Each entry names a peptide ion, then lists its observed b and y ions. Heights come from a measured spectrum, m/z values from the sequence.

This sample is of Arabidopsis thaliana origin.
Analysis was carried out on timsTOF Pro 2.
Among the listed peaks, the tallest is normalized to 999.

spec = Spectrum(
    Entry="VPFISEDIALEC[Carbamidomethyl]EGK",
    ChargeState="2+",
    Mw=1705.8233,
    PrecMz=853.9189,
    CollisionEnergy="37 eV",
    MZ=[344.197, 457.281, 493.208, 622.250, 673.356, 806.371, 919.455, 1034.482, 1163.525, 1214.630, 1250.557, 1363.641, 1510.709],
    rel=[725, 806, 604, 999, 298, 781, 72, 475, 935, 274, 910, 604, 475],
    label=["b3", "b4", "y4", "y5", "b6", "y7", "y8", "y9", "y10", "b11", "y11", "y12", "y13"]
)

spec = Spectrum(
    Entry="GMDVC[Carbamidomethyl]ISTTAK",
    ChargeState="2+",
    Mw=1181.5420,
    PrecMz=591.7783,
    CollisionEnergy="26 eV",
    MZ=[304.096, 319.198, 507.277, 620.361, 763.311, 780.392, 879.460, 994.487],
    rel=[458, 709, 458, 709, 427, 999, 671, 366],
    label=["b3", "y3", "y5", "y6", "b7", "y7", "y8", "y9"]
)

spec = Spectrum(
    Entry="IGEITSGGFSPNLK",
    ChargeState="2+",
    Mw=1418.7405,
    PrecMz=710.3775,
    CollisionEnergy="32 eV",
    MZ=[300.155, 471.293, 514.287, 558.325, 601.319, 658.341, 705.393, 762.414, 819.436, 862.430, 906.468, 1007.516, 1120.600, 1160.558, 1306.664],
    rel=[772, 893, 659, 636, 590, 696, 908, 469, 802, 83, 999, 613, 885, 227, 310],
    label=["b3", "y4", "b5", "y5", "b6", "b7", "y6", "y7", "y8", "b9", "y9", "y10", "y11", "b12", "y13"]
)

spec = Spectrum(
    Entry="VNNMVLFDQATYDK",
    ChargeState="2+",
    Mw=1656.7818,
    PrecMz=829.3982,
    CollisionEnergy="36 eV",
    MZ=[328.162, 425.203, 459.202, 558.270, 597.288, 671.354, 725.346, 840.373, 987.442, 1100.526, 1199.594, 1330.635, 1444.678],
    rel=[528, 554, 999, 248, 300, 461, 368, 658, 735, 290, 166, 305, 378],
    label=["b3", "y3", "b4", "b5", "y5", "b6", "y6", "y7", "y8", "y9", "y10", "y11", "y12"]
)

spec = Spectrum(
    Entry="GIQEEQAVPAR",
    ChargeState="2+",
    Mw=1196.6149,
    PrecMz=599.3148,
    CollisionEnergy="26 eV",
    MZ=[246.156, 343.209, 428.214, 442.277, 513.314, 641.373, 756.352, 770.416, 855.421, 899.458],
    rel=[959, 810, 708, 582, 708, 582, 346, 999, 433, 393],
    label=["y2", "y3", "b4", "y4", "y5", "y6", "b7", "y7", "b8", "y8"]
)

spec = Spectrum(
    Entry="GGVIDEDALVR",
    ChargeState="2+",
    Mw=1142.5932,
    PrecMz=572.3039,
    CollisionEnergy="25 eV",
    MZ=[387.271, 573.336, 686.299, 702.378, 757.336, 817.405, 930.489],
    rel=[193, 657, 549, 471, 407, 999, 699],
    label=["y3", "y5", "b7", "y6", "b8", "y7", "y8"]
)

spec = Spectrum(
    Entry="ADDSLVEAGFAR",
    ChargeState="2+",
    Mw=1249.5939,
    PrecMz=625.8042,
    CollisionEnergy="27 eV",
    MZ=[302.098, 393.224, 450.246, 521.283, 601.283, 650.326, 749.394, 862.478],
    rel=[981, 863, 590, 599, 663, 844, 100, 999],
    label=["b3", "y3", "y4", "y5", "b6", "y6", "y7", "y8"]
)

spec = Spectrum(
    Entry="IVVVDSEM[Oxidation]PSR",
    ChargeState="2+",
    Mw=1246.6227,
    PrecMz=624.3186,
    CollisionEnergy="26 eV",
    MZ=[312.228, 411.297, 506.239, 635.282, 837.341, 889.434, 936.409, 1035.478],
    rel=[534, 670, 999, 942, 772, 511, 624, 738],
    label=["b3", "b4", "y4", "y5", "y7", "b8", "y8", "y9"]
)

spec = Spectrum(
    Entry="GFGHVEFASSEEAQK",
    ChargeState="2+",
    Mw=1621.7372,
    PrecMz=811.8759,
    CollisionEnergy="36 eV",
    MZ=[346.208, 399.178, 475.251, 498.246, 604.294, 627.289, 774.357, 778.358, 845.394, 849.395, 932.426, 1019.458, 1125.506, 1348.580],
    rel=[999, 565, 928, 547, 470, 660, 595, 606, 494, 541, 535, 416, 327, 392],
    label=["y3", "b4", "y4", "b5", "y5", "b6", "b7", "y7", "b8", "y8", "b9", "b10", "y10", "b13"]
)

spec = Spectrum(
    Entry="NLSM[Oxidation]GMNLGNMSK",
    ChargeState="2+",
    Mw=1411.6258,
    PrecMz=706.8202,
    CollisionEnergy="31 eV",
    MZ=[228.134, 234.145, 315.166, 365.185, 462.202, 479.228, 519.223, 536.250, 649.334, 650.264, 763.377, 764.307, 877.391, 894.417, 934.412, 951.439, 1048.455, 1098.474, 1179.495, 1185.506, 1266.528, 1298.590],
    rel=[235, 91, 92, 102, 242, 179, 163, 228, 395, 219, 911, 95, 300, 321, 147, 808, 110, 368, 87, 999, 29, 13],
    label=["b2", "y2", "b3", "y3", "b4", "y4", "b5", "y5", "y6", "b6", "y7", "b7", "b8", "y8", "b9", "y9", "b10", "y10", "b11", "y11", "b12", "y12"]
)

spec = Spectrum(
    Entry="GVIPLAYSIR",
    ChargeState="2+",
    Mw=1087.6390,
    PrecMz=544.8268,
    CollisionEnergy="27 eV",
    MZ=[375.235, 538.298, 609.336, 722.420, 819.472, 932.556],
    rel=[274, 470, 868, 666, 999, 315],
    label=["y3", "y4", "y5", "y6", "y7", "y8"]
)